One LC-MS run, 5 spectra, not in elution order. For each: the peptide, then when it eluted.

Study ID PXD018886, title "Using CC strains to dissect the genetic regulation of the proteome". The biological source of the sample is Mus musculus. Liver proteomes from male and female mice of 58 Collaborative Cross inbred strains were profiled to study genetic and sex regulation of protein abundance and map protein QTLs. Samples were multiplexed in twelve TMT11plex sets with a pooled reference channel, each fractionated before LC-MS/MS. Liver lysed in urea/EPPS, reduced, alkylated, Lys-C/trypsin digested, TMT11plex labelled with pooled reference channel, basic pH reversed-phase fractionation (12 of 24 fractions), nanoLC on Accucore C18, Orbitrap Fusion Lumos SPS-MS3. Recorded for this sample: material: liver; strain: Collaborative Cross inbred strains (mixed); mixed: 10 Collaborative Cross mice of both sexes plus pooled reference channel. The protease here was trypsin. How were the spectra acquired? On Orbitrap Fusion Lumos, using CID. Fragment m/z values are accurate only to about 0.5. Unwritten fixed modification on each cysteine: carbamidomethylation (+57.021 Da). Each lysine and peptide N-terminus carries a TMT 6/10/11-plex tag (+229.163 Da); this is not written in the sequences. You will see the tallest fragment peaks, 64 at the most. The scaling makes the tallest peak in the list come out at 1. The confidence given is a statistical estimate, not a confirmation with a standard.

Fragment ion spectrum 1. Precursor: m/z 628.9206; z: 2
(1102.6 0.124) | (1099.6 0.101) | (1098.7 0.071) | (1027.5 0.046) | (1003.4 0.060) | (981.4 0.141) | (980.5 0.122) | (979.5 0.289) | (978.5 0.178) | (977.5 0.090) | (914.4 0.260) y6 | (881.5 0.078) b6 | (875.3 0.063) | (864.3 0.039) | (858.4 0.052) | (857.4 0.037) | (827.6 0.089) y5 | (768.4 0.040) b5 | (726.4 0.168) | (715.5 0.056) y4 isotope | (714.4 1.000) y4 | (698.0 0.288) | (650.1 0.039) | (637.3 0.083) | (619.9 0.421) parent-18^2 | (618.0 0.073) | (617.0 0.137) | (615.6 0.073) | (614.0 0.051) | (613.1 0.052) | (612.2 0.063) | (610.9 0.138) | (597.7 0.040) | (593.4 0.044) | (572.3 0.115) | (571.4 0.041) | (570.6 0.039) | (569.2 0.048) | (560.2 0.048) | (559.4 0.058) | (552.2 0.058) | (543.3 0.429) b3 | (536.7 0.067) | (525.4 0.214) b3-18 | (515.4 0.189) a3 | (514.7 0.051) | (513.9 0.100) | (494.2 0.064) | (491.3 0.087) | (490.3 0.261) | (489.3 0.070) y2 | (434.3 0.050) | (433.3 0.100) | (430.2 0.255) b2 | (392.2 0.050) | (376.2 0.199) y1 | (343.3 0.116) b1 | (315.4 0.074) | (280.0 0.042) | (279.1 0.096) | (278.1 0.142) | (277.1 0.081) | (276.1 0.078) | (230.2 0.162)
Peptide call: ISIPQIK
How sure: 0.99
Elution time: 48.6 minutes

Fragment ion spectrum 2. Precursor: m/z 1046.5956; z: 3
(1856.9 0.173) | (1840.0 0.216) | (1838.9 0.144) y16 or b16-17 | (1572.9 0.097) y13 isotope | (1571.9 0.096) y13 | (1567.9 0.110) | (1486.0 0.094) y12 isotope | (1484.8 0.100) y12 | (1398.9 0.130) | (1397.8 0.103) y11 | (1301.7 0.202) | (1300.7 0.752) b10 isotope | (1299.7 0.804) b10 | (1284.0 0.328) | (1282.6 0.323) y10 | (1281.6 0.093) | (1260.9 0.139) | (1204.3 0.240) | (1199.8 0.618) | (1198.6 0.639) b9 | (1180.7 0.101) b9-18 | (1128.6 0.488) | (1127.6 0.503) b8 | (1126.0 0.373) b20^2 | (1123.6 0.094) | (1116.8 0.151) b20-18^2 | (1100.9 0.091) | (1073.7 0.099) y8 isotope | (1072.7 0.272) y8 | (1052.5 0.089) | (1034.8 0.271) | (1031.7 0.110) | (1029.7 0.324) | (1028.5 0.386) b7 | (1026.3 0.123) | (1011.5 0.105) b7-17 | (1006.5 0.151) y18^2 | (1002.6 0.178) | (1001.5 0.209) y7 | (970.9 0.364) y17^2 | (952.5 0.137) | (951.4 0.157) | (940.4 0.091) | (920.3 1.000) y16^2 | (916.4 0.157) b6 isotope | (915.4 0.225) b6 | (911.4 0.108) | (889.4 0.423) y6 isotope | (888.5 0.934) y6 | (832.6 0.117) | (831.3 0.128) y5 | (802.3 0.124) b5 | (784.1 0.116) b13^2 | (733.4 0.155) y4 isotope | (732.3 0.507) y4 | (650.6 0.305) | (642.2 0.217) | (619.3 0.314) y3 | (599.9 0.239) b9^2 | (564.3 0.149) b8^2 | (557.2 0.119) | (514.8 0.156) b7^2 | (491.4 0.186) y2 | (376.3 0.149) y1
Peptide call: ESLDQIIVATPGLSSDPIALGVLQDK
How sure: 0.99
Elution time: 134.5 minutes

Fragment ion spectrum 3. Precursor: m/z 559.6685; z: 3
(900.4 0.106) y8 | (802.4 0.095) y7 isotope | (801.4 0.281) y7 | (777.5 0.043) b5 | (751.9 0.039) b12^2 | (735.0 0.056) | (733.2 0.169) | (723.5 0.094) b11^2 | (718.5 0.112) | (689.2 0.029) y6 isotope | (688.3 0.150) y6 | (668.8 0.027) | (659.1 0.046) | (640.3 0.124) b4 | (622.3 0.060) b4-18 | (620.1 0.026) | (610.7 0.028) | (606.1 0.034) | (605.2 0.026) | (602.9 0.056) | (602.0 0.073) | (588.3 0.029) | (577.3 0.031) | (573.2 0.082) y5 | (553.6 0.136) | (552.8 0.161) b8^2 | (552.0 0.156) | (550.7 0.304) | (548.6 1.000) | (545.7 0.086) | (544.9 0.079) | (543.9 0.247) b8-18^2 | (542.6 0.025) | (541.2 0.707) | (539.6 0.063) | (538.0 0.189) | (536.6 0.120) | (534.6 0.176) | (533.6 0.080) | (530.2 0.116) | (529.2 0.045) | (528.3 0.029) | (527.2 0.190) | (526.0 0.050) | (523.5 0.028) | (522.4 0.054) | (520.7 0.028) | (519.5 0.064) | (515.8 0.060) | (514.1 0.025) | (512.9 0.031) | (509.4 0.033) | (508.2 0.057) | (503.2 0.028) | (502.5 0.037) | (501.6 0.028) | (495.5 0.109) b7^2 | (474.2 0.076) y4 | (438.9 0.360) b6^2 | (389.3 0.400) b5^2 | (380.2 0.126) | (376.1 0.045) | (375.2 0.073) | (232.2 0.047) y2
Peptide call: LPISHVLDVLEGR
How sure: 0.99
Elution time: 109.5 minutes

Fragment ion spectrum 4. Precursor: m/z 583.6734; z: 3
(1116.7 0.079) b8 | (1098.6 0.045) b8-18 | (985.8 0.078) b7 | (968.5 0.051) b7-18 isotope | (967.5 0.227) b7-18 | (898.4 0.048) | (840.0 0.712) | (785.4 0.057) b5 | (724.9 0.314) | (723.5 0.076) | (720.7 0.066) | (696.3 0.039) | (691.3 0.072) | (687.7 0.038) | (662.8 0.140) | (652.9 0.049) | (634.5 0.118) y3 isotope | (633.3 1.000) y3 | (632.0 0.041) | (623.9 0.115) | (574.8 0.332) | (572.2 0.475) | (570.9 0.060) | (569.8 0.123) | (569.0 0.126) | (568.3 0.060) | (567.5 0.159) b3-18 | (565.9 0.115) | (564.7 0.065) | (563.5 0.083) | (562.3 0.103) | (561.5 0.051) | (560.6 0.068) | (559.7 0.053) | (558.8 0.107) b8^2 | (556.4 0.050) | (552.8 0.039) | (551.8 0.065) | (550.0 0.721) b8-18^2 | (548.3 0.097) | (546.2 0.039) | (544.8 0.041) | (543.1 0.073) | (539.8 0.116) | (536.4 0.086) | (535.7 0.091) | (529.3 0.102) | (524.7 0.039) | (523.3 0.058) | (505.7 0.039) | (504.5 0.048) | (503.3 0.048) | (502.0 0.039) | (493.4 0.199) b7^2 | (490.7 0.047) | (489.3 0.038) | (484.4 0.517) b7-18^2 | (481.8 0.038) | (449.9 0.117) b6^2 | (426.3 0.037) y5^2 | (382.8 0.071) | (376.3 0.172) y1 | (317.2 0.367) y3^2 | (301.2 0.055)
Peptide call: LLETVISMPCK
How sure: 0.99
Elution time: 89.5 minutes

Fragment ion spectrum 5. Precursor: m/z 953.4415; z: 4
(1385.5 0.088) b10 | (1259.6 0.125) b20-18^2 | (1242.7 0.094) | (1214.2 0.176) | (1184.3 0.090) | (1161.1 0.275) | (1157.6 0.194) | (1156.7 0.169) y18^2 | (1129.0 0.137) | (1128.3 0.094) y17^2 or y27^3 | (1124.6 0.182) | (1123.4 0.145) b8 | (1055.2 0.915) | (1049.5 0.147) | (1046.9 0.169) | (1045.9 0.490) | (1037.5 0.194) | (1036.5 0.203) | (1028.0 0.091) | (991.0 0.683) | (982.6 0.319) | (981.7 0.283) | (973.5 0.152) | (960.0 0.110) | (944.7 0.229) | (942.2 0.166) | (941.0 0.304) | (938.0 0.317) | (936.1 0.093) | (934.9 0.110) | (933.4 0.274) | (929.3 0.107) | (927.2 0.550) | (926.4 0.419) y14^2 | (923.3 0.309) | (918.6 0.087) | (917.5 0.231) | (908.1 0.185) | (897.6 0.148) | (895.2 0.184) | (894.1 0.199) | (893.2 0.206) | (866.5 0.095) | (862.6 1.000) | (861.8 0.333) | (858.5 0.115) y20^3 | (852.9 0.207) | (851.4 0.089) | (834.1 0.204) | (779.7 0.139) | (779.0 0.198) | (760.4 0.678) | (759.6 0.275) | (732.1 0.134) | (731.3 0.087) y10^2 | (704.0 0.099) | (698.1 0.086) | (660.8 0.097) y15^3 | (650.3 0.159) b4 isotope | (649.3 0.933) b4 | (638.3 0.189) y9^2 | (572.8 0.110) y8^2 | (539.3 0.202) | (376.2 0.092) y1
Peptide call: QAGYPFTEDM(ox)NGFQQEGFGWMDMTVHQGK
How sure: 0.99
Elution time: 93.7 minutes